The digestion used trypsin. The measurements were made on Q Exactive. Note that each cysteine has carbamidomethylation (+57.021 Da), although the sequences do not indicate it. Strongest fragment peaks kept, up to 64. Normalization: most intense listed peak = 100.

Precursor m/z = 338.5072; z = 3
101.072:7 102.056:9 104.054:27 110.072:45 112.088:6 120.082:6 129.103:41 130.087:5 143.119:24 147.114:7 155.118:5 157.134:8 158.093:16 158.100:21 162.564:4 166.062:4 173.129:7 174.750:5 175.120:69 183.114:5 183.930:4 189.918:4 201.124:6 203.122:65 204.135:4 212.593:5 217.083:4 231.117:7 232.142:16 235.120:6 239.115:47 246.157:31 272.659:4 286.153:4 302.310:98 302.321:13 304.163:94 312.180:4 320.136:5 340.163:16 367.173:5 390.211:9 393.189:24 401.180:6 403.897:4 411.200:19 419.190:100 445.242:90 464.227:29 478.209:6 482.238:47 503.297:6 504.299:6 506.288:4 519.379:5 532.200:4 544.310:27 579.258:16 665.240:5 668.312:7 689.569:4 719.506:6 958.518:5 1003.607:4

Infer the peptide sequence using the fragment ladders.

Precursor record: m/z 338.5072 | charge 3+ | neutral mass 1012.500 Da.

y series, C-terminal end first, starting from the mass of water plus a proton (19.018):
y1 175.120: +156.102 = R
y2 304.163: +129.043 = E
y3 419.190: +115.027 = D
End of the y ladder to MH+: 594.32 = a stretch that the mass alone does not identify

Stepping through the b ions from the N-terminus, beginning from a proton (1.007):
b2 239.115: +238.108 = perhaps H + T (order unknown)
b3 340.163: +101.048 = T
b4 411.200: +71.037 = A
b5 482.238: +71.038 = A

From b 482.238, y 419.190 and the neutral mass: 113.09 = L/I

Result: <gap 238.108>TAALDER, incomplete where a mass is shown. Any L could be I.

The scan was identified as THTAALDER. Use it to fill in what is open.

TH accounts for the 238.108 gap (calc. 238.107).
Calculated mass 1012.494 Da; observed 1012.500 Da.

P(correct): 0.99
Interpreted peaks: 175.120: y1, 304.163: y2, 419.190: y3, 239.115: b2, 340.163: b3, 411.200: b4, 482.238: b5, 158.093: y1-NH3, 286.153: y2-H2O, 401.180: y3-H2O, 393.189: b4-H2O, 464.227: b5-H2O, 102.056: imm E, 110.072: imm H, 112.088: imm R-NH3